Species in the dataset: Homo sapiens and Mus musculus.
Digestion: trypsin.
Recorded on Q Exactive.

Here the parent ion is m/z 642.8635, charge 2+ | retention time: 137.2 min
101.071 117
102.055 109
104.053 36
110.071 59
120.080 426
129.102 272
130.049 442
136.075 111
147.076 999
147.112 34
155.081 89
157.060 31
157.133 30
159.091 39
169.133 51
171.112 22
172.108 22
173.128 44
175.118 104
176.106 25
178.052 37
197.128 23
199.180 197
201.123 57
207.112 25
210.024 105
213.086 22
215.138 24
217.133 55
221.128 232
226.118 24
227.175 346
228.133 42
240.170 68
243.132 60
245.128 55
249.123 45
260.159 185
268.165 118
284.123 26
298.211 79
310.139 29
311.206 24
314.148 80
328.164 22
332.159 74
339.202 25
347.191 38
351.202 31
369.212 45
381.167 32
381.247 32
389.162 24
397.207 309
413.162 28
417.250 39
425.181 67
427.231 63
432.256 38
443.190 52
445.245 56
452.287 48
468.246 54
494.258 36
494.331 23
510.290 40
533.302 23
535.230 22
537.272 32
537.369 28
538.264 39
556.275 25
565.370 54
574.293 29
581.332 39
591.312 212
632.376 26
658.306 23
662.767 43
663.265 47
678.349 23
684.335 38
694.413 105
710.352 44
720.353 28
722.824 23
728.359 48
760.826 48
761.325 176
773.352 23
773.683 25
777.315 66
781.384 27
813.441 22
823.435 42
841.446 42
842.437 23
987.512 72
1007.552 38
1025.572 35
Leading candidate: ILAPGIEPFSLQ 0.99
Elemental formula: C61H97N13O17
Theoretical neutral mass: 1283.7125 Da
Mass error: -0.1 ppm
Matched intensity: 60%
Bonds covered: 9 of 11
Residues the ladder does not order: P4-G5
Ions assigned: imm. Q at 101.07, imm. E at 102.06, imm. F at 120.08, y(1)-NH3 at 130.05, y(1) at 147.08, internal-PG at 155.08, internal-GI at 171.11, internal-SL-CO at 173.13, a(2) at 199.18, internal-SL at 201.12, internal-PF-CO at 217.13, internal-APG at 226.12, b(2) at 227.18, y(2)-NH3 at 243.13, internal-PF at 245.13, y(2) at 260.16, internal-PGI at 268.17, b(3) at 298.21, internal-PFS-H2O at 314.15, internal-PFS at 332.16, internal-LAPG at 339.20, y(3) at 347.19, internal-PGIE at 397.21, internal-PFSL at 445.25, b(5) at 452.29, y(4) at 494.26, b(6) at 565.37, y(5) at 591.31, b(7) at 694.41, y(6) at 720.35, y(9) at 987.51, b(10)-H2O at 1007.55, b(10) at 1025.57